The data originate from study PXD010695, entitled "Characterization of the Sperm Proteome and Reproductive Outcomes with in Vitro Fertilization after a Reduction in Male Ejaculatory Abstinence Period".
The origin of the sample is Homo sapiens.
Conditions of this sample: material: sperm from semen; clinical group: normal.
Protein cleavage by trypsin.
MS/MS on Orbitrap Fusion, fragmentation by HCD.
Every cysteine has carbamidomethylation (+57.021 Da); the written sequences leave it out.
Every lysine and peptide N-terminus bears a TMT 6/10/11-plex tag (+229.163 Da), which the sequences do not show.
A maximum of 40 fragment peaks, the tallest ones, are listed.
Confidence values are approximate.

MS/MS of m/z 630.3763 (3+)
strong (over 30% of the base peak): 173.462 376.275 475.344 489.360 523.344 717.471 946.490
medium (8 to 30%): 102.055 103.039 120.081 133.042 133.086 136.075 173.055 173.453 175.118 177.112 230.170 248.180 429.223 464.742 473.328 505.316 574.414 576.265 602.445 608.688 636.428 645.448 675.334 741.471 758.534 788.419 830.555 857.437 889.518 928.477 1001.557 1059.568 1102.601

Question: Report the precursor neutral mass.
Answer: Using (m/z − 1.00728) × 3, the mass is 1888.107 Da.

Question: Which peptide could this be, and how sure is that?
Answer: DCAVLSAIIDLIK
Match probability: 99%

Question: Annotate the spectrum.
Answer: 376.275 y1, 489.360 y2, 602.445 y3, 717.471 y4, 830.555 y5, 576.265 b3, 675.334 b4, 788.419 b5, 946.490 b7, 1059.568 b8, 857.437 b6-H2O, 928.477 b7-H2O, 133.042 C(cam) immonium, 230.170 intact tag

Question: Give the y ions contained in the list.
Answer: y1, y2, y3, y4 and y5.

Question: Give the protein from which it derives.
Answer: ATP-dependent DNA/RNA helicase DHX36 (DHX36, Q9H2U1), residues 976 to 988.

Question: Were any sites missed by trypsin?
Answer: Zero missed sites.